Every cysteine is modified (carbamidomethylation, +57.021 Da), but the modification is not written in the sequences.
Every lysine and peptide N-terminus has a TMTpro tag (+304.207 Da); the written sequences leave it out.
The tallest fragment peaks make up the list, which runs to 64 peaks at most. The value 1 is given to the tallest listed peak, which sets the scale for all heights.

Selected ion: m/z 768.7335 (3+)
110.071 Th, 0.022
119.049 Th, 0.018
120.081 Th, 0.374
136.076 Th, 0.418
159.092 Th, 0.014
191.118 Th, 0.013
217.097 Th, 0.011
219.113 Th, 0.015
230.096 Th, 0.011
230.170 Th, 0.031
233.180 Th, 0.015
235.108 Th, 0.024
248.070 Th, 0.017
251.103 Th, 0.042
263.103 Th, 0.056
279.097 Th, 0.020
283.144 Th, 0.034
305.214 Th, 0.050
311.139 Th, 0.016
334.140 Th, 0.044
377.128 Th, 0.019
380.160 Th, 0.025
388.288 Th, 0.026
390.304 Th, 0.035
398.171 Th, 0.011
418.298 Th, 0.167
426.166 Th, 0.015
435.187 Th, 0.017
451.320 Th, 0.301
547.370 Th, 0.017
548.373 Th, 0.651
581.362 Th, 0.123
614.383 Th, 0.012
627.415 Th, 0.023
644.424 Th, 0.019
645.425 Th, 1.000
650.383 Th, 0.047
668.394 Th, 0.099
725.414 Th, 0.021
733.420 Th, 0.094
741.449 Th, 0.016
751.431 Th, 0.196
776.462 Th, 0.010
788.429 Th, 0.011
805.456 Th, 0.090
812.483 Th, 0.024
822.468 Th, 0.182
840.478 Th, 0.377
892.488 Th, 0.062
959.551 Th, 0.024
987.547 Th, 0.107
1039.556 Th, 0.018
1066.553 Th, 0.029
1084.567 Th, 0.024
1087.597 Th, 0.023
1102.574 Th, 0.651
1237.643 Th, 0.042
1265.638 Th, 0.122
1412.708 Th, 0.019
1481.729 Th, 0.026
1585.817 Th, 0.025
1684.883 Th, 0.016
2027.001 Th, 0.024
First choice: IYSTAFDYFSCPPK, high
Precursor mass error: -0.3 ppm
Share of listed intensity explained: 92%
Backbone bonds with an ion: 12 of 13
Order not shown by the fragments: T4-A5
Fragment assignments:
ion	m/z
y3	645.43
b7	1102.57
y2	548.37
imm. Y	136.08
b5	840.48
imm. F	120.08
y1	451.32
b4-H2O	751.43
b5-H2O	822.47
b1	418.30
b2	581.36
b8	1265.64
b6	987.55
b3	668.39
y4	805.46
y5	892.49
internal FD	263.10
cleaved tag	305.21
b3-H2O	650.38
internal AFD	334.14
internal YS	251.10
a8	1237.64
a1	390.30
internal YF-CO	283.14
b10-H2O	1481.73
internal YFS-H2O	380.16
b7-H2O	1084.57
a5	812.48
internal FS	235.11
a6	959.55
y3-H2O	627.42
internal DY	279.10
b9	1412.71
y6	1039.56
internal SC	248.07
internal TAFD	435.19
internal YF	311.14
internal AF	219.11
internal FDY	426.17
internal AF-CO	191.12
internal FS-H2O	217.10
internal YFS	398.17
y4-NH3	788.43

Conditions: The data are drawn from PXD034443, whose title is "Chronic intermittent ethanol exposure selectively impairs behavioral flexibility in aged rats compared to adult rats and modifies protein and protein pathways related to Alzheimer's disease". The sample is from Rattus norvegicus. Recorded for this sample: material: hippocampus; time: young adult (8 weeks old at start); tmt mix: ethanol gavage and water gavage rats; fraction: 15. Proteolytic enzyme: trypsin. Instrument: Q Exactive HF.